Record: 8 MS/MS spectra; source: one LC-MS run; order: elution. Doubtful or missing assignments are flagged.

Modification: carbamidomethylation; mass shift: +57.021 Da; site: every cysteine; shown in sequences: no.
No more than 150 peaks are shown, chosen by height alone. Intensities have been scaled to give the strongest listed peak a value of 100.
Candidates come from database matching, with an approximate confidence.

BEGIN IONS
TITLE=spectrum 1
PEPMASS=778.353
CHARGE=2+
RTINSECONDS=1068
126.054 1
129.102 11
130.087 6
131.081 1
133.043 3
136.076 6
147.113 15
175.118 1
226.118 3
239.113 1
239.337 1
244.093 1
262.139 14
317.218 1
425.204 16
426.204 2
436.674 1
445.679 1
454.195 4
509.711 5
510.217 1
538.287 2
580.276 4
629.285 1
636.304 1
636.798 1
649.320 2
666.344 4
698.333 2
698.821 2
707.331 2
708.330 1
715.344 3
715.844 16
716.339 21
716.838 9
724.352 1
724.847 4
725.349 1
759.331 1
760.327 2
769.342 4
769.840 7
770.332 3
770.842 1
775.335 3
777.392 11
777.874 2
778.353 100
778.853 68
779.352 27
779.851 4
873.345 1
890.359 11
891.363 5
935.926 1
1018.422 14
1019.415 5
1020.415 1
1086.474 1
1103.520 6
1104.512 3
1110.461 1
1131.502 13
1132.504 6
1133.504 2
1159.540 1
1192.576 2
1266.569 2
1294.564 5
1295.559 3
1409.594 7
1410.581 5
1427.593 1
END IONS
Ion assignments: 147.113 (y1 +K); 262.139 (y2 +D); 425.204 (y3 +Y); 538.287 (y4 +I); 666.344 (y5 +Q); 775.335 (b8); 890.359 (b9 +D); 445.679 (b9++); 1018.422 (b10 +Q); 509.711 (b10++); 1131.502 (b11 +I); 1294.564 (b12 +Y); 1409.594 (b13 +D); 129.102 (y1-H2O); 130.087 (y1-NH3); 649.320 (y5-NH3); 436.674 (b9-H2O++); 1266.569 (a12); 769.342 (precursor-H2O++); 769.840 (precursor-NH3++); 778.353 (precursor++); 244.093 (internal DQ); 136.076 (immonium Y); 426.204 (y3 M+1); 510.217 (b10++ M+1); 778.853 (precursor++ M+1); 779.352 (precursor++ M+2); 779.851 (precursor++ M+3); 891.363 (b9 M+1); 1132.504 (b11 M+1); 1133.504 (b11 M+2); 1295.559 (b12 M+1)
Peptide call: RGSNSGSEDQIYDK (90%)

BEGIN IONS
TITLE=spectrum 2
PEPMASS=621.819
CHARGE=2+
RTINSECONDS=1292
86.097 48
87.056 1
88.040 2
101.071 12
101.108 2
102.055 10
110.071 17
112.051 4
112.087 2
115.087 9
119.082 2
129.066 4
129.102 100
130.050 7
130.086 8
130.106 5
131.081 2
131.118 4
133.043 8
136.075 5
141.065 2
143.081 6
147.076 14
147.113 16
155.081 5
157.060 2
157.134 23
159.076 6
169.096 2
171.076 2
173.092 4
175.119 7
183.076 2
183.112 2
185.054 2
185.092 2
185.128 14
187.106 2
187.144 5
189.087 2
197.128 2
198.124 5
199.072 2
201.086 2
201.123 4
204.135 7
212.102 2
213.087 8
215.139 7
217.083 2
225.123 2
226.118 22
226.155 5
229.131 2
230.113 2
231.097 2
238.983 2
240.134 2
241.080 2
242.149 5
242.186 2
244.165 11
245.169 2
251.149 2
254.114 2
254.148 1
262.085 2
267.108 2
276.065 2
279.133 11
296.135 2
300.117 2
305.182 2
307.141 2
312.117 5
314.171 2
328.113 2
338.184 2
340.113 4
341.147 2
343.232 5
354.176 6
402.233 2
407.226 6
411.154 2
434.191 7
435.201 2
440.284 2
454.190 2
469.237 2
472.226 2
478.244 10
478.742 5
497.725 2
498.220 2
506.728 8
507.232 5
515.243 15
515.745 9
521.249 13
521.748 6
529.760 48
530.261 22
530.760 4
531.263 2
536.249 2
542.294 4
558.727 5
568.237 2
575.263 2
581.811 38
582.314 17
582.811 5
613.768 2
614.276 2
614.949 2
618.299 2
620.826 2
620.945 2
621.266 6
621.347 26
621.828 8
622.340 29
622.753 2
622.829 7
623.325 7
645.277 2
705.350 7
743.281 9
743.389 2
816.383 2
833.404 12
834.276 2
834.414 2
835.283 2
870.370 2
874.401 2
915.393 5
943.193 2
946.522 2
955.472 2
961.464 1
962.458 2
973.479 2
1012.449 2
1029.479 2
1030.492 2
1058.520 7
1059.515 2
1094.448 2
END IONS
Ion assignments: 147.113 (y1 +K); 244.165 (y2 +P); 402.233 (y4 +SA); 618.299 (y6 +SE); 705.350 (y7 +S); 833.404 (y8 +Q); 961.464 (y9 +Q); 1058.520 (y10 +P); 529.760 (y10++); 185.128 (b2 +AL); 129.102 (y1-H2O); 130.086 (y1-NH3); 226.155 (y2-H2O); 816.383 (y8-NH3); 472.226 (y9-H2O++); 521.249 (y10-NH3++); 157.134 (a2); 354.176 (internal PQQ); 86.097 (immonium L/I); 101.071 (immonium Q); 101.108 (immonium K); 102.055 (immonium E); 130.106 (y1-H2O M+1); 245.169 (y2 M+1); 521.748 (y10-NH3++ M+1); 530.261 (y10++ M+1); 530.760 (y10++ M+2); 531.263 (y10++ M+3); 834.414 (y8 M+1); 1059.515 (y10 M+1)
Peptide call: ALPQQSSESAPK (98%)

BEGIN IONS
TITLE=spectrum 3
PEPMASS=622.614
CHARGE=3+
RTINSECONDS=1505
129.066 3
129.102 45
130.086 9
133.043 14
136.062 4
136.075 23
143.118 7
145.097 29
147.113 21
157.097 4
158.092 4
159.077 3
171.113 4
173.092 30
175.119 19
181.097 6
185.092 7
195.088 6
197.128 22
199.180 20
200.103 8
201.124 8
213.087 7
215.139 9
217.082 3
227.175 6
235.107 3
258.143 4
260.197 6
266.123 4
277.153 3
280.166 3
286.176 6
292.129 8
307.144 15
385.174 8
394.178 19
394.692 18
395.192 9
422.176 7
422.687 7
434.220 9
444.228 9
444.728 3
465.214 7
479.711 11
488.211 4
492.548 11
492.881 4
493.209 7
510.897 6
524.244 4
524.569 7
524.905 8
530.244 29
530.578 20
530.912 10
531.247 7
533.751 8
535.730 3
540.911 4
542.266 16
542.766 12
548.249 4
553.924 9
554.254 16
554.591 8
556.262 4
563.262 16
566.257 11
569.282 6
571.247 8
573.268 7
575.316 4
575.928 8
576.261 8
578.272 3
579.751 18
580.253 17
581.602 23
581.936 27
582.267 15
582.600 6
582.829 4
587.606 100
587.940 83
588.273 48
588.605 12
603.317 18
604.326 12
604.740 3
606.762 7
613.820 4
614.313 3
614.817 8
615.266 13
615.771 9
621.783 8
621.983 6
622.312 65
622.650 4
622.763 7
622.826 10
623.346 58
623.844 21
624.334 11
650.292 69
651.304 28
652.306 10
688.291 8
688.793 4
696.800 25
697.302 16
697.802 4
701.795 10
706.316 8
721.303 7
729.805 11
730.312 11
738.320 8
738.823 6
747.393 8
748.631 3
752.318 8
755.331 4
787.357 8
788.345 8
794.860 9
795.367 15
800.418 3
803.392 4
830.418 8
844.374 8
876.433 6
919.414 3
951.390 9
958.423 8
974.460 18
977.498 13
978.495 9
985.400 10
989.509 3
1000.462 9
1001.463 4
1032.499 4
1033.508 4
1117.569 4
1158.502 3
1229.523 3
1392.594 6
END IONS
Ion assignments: 147.113 (y1 +K); 307.144 (y2 +C); 422.176 (y3 +D); 493.209 (y4 +A); 706.316 (y7 +GGV); 788.345 (y15++); 1158.502 (b10); 579.751 (b10++); 129.102 (y1-H2O); 130.086 (y1-NH3); 738.320 (b6-H2O); 571.247 (b10-NH3++); 133.043 (immonium C(cam)); 580.253 (b10++ M+1)
Peptide call: KCHLCGSVSEGGVADCK via the M+2 peak (75%)

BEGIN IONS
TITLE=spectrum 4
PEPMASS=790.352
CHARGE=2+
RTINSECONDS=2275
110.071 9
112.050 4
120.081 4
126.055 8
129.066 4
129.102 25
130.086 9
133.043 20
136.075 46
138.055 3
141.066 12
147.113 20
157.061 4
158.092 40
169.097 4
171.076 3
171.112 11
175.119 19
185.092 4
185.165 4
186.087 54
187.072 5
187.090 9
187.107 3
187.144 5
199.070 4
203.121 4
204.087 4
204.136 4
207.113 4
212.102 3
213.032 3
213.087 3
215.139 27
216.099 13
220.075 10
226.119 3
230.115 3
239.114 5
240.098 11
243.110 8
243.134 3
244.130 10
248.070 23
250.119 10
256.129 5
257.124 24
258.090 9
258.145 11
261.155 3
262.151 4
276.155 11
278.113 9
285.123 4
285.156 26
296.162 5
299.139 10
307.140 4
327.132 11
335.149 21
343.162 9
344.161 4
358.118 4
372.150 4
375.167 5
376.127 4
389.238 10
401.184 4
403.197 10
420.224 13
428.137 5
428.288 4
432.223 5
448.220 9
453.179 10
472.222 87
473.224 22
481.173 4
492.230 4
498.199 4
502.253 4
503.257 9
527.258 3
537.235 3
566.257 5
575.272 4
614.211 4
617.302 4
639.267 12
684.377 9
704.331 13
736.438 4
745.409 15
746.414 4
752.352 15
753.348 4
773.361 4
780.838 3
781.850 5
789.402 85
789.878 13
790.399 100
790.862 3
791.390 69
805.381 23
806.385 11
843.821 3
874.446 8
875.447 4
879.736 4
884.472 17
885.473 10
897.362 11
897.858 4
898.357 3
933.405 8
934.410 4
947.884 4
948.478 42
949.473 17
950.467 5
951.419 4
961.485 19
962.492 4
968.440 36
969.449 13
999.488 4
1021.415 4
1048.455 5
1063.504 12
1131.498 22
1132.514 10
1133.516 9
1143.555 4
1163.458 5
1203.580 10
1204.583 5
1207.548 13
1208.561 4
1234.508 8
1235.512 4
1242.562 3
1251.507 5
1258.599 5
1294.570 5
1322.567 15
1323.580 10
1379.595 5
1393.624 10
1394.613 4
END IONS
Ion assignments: 147.113 (y1 +K); 276.155 (y2 +E); 492.230 (y4 +ES); 639.267 (y5 +M[+15.9949]); 752.352 (y6 +L); 948.478 (y8 +PV); 1063.504 (y9 +D); 1207.548 (y11 +GS); 1322.567 (y12 +D); 1393.624 (y13 +A); 186.087 (b2 +NA); 257.124 (b3 +A); 372.150 (b4 +D); 129.102 (y1-H2O); 130.086 (y1-NH3); 258.145 (y2-H2O); 884.472 (y8-CH4SO); 1143.555 (y11-CH4SO); 239.114 (b3-H2O); 240.098 (b3-NH3); 498.199 (b6-H2O); 614.211 (b7-NH3); 158.092 (a2); 780.838 (precursor-H2O++); 187.090 (b2 M+1); 753.348 (y6 M+1); 885.473 (y8-CH4SO M+1); 949.473 (y8 M+1); 1208.561 (y11 M+1); 1323.580 (y12 M+1)
Peptide call: NAADGSDPVLM[+15.9949]ESEK via the M+1 peak (99%)

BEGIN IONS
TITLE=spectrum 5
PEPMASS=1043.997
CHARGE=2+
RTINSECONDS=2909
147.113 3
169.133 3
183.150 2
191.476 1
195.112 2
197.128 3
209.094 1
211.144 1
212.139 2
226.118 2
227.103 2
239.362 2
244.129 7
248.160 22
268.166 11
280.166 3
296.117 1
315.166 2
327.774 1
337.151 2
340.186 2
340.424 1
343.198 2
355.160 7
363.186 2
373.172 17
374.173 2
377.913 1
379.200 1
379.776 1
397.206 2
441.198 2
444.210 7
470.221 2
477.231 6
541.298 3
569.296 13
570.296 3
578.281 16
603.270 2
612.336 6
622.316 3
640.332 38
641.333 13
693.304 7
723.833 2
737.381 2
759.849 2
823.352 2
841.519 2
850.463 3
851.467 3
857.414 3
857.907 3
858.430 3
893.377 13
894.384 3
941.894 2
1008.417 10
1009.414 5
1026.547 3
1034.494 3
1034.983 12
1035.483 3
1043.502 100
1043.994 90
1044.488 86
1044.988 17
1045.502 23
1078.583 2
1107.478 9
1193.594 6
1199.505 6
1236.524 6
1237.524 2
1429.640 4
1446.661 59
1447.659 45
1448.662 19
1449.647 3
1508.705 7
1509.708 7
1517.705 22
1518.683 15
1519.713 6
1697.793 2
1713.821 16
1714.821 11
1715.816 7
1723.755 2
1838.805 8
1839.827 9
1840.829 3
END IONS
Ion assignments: 147.113 (y1 +K); 248.160 (y2 +T); 363.186 (y3 +D); 477.231 (y4 +N); 578.281 (y5 +T); 693.304 (y6 +D); 893.377 (y8 +AE); 1008.417 (y9 +D); 1107.478 (y10 +V); 1236.524 (y11 +E); 1446.661 (y13 +PI); 723.833 (y13++); 1517.705 (y14 +A); 1713.821 (y16 +PV); 857.414 (y16++); 244.129 (b2 +KD); 373.172 (b3 +E); 470.221 (b4 +P); 569.296 (b5 +V); 640.332 (b6 +A); 737.381 (b7 +P); 850.463 (b8 +I); 1078.583 (b10 +EV); 1193.594 (b11 +D); 1508.705 (b14 +AED); 1838.805 (b17 +TND); 1429.640 (y13-NH3); 226.118 (b2-H2O); 227.103 (b2-NH3); 355.160 (b3-H2O); 622.316 (b6-H2O); 541.298 (a5); 612.336 (a6); 1034.494 (precursor-H2O++); 1034.983 (precursor-NH3++); 1043.502 (precursor++); 169.133 (internal PV-CO); 183.150 (internal PI-CO); 197.128 (internal PV); 211.144 (internal PI); 268.166 (internal PVA); 340.186 (internal PIE); 397.206 (internal EPVA); 441.198 (internal DEPV); 374.173 (b3 M+1); 570.296 (b5 M+1); 641.333 (b6 M+1); 851.467 (b8 M+1); 857.907 (y16++ M+1); 894.384 (y8 M+1); 1009.414 (y9 M+1); 1035.483 (precursor-NH3++ M+1); 1043.994 (precursor++ M+1); 1044.488 (precursor++ M+2); 1044.988 (precursor++ M+3); 1237.524 (y11 M+1); 1447.659 (y13 M+1); 1448.662 (y13 M+2); 1509.708 (b14 M+1); 1714.821 (y16 M+1); 1715.816 (y16 M+2)
Peptide call: KDEPVAPIEVDAEDTNDTK via the M+1 peak (99%)

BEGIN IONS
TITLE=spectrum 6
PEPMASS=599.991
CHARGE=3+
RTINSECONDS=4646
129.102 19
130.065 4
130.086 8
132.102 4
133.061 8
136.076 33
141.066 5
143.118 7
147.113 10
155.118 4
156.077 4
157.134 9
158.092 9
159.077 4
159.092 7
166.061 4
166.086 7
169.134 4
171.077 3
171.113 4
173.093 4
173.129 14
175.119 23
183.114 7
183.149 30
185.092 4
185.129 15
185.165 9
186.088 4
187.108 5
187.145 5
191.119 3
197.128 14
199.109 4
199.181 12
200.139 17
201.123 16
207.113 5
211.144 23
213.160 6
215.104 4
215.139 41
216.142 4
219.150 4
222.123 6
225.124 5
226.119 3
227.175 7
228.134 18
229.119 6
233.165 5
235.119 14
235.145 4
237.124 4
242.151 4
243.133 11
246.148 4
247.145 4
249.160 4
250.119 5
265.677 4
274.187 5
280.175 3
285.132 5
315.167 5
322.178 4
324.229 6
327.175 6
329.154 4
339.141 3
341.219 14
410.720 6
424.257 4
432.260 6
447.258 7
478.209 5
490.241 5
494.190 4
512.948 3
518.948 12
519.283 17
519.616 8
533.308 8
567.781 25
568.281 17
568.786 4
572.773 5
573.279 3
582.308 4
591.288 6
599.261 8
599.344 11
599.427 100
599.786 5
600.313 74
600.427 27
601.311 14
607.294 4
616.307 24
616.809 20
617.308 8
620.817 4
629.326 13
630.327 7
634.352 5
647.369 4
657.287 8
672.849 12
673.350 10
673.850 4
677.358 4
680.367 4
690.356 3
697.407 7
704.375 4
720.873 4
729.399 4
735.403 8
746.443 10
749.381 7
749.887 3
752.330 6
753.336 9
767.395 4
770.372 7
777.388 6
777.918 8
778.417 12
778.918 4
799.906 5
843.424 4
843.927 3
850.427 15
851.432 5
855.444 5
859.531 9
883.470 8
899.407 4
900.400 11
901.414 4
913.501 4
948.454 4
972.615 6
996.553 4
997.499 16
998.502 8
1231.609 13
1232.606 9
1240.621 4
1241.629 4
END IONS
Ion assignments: 175.119 (y1 +R); 274.187 (y2 +V); 432.260 (y4 +SA); 533.308 (y5 +T); 634.352 (y6 +T); 735.403 (y7 +T); 850.427 (y8 +D); 997.499 (y9 +F); 567.781 (y10++ +H); 1231.609 (y11 +P); 616.307 (y11++); 672.849 (y12++ +L); 777.918 (y14++ +PI); 518.948 (y14+++); 243.133 (b2 +EL); 582.308 (b10++); 158.092 (y1-NH3); 490.241 (y9-H2O++); 720.873 (y13-NH3++); 225.124 (b2-H2O); 322.178 (b3-H2O); 215.139 (a2); 324.229 (internal LPI); 216.142 (a2 M+1); 519.283 (y14+++ M+1); 519.616 (y14+++ M+2); 568.281 (y10++ M+1); 568.786 (y10++ M+2); 616.809 (y11++ M+1); 617.308 (y11++ M+2); 673.350 (y12++ M+1); 673.850 (y12++ M+2); 778.417 (y14++ M+1); 778.918 (y14++ M+2); 851.432 (y8 M+1); 998.502 (y9 M+1); 1232.606 (y11 M+1)
Peptide call: ELPILPHFDTTTSAVR via the M+1 peak (99%)

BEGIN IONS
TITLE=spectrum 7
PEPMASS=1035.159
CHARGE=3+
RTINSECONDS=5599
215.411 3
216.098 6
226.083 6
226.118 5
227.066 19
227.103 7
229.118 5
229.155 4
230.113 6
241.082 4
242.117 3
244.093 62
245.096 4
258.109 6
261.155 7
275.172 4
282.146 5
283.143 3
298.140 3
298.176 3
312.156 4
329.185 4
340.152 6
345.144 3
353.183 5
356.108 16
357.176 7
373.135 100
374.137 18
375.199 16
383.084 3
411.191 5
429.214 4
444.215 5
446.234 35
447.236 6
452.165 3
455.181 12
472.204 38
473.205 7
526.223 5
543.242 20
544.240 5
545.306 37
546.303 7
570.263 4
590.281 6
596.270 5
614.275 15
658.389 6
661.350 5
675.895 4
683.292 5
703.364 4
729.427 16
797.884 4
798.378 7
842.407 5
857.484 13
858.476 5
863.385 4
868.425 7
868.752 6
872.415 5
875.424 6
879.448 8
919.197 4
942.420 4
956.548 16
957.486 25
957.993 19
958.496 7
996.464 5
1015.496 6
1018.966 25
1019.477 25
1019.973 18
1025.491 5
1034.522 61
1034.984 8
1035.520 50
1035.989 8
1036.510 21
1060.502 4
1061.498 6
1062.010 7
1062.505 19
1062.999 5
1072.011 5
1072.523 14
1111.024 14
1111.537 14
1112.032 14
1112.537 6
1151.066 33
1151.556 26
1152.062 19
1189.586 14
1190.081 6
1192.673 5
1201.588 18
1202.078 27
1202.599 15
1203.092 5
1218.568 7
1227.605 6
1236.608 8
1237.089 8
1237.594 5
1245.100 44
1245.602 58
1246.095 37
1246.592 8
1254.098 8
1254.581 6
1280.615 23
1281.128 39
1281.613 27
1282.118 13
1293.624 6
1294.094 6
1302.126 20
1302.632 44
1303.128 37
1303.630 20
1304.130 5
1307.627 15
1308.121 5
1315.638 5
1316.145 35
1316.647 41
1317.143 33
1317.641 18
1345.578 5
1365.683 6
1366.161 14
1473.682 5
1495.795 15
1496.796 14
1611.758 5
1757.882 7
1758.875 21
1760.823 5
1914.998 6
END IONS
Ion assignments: 261.155 (y2 +NK); 375.199 (y3 +N); 446.234 (y4 +A); 545.306 (y5 +V); 658.389 (y6 +I); 729.427 (y7 +A); 857.484 (y8 +Q); 956.548 (y9 +V); 1192.673 (y11 +HV); 1495.795 (y14 +SSE); 1757.882 (y16 +FD); 879.448 (y16++); 957.486 (y18++ +GV); 1072.011 (y20++ +ND); 1151.066 (y22++ +GT); 1201.588 (y23++ +T); 1245.100 (y24++ +S); 1280.615 (y25++ +A); 1316.145 (y26++ +A); 1365.683 (y27++ +V); 244.093 (b2 +DQ); 373.135 (b3 +E); 472.204 (b4 +V); 543.242 (b5 +A); 614.275 (b6 +A); 1345.578 (b14); 429.214 (y4-NH3); 1236.608 (y24-NH3++); 1307.627 (y26-NH3++); 226.083 (b2-H2O); 227.066 (b2-NH3); 356.108 (b3-NH3); 455.181 (b4-NH3); 526.223 (b5-NH3); 596.270 (b6-H2O); 683.292 (b7-H2O); 942.420 (b10-H2O); 216.098 (a2); 345.144 (a3); 229.118 (internal EV); 230.113 (internal AAS); 258.109 (internal QE); 357.176 (internal QEV); 245.096 (b2 M+1); 374.137 (b3 M+1); 447.236 (y4 M+1); 473.205 (b4 M+1); 957.993 (y18++ M+1); 958.496 (y18++ M+2); 1245.602 (y24++ M+1); 1246.095 (y24++ M+2); 1246.592 (y24++ M+3); 1308.121 (y26-NH3++ M+1); 1316.647 (y26++ M+1); 1317.143 (y26++ M+2); 1317.641 (y26++ M+3); 1496.796 (y14 M+1); 1758.875 (y16 M+1)
Peptide call: DQEVAASTGTNDGVFDSSEHVVQAIVANNK via the M+1 peak (99%)

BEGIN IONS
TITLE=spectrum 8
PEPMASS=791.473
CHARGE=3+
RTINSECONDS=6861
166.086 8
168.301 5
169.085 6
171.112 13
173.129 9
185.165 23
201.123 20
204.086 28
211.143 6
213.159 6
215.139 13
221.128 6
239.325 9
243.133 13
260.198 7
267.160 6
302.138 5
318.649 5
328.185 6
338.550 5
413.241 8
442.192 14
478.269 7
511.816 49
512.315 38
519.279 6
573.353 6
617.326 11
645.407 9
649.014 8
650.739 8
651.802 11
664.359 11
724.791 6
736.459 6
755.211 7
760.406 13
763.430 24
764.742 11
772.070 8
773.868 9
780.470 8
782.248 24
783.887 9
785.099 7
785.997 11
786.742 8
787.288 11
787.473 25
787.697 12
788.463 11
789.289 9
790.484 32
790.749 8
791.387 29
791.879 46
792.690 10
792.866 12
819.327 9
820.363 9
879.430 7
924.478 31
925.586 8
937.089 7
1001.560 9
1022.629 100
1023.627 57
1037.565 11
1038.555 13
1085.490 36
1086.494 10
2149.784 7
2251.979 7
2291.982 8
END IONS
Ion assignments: 260.198 (y2 +LK); 925.586 (y8); 1022.629 (y9 +P); 511.816 (y9++); 213.159 (b2 +VI); 328.185 (b3 +D); 924.478 (b10); 1037.565 (b11 +L); 185.165 (a2); 512.315 (y9++ M+1); 1023.627 (y9 M+1)
Peptide call: VIDASNPLGGLIVVPPEQIVVLK via the M+2 peak (90%)

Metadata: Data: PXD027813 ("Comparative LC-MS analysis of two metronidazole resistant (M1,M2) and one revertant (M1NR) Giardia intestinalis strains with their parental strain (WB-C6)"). The sample is from Giardia lamblia ATCC 50803. Proteomic comparison of two UV-mutagenesis-derived, in vitro selected metronidazole-resistant Giardia intestinalis lines (M1, M2) and a spontaneous sensitive revertant (M1NR) with their parental line WB-C6, to find changes underlying metronidazole resistance. Four replicates per line were grown without metronidazole; M1 was also grown with 20 µM metronidazole. Experimental condition: material: trophozoite cells; medium: TYI-S-33; strain: WB-C6; genotype: parental, metronidazole sensitive. The proteins had been digested by trypsin. Data were collected with HCD fragmentation on Q Exactive Plus.